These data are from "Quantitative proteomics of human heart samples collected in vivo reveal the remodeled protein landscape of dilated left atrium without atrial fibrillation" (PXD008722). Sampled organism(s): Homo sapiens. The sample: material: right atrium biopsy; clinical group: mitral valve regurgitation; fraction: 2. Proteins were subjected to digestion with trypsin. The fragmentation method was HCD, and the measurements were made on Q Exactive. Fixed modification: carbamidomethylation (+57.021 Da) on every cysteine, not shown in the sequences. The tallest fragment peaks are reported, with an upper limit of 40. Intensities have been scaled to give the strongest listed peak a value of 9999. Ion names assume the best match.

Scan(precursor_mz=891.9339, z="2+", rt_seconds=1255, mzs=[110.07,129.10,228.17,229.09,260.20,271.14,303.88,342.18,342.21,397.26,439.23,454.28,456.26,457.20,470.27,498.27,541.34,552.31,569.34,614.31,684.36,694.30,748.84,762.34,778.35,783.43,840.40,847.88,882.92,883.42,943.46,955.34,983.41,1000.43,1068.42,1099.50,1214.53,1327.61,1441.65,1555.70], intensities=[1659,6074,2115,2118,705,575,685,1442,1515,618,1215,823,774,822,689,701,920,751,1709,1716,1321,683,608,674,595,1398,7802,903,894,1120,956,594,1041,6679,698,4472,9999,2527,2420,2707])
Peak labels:
  260.20 y2
  397.26 y3
  454.28 y4
  614.31 y5
  840.40 y7
  1000.43 y8
  1099.50 y9
  1214.53 y10
  1327.61 y11
  1441.65 y12
  1555.70 y13
  778.35 y13++
  228.17 b2
  342.21 b3
  456.26 b4
  569.34 b5
  684.36 b6
  783.43 b7
  943.46 b8
  762.34 b13++
  129.10 y1-H2O
  983.41 y8-NH3
  439.23 b4-NH3
  552.31 b5-NH3
  541.34 a5
  882.92 precursor-H2O++
  883.42 precursor-NH3++
  229.09 internal-NN
  342.18 internal-NNI
  457.20 internal-NNID
  470.27 internal-KNNI
  694.30 internal-PECGHL
  110.07 imm(H)
Top hit: VKNNIDVCPECGHLK [99%]
Modified residues: only the fixed ones; Calculated monoisotopic mass: 1781.8553 Da; Mass error: -1.1 ppm; Source protein: Large ribosomal subunit protein bL32m (MRPL32, Q9BYC8); Species: Homo sapiens; Precursor neutral mass: 1781.853 Da; Order taken from the database: V1-K2, P9-E10, L14-K15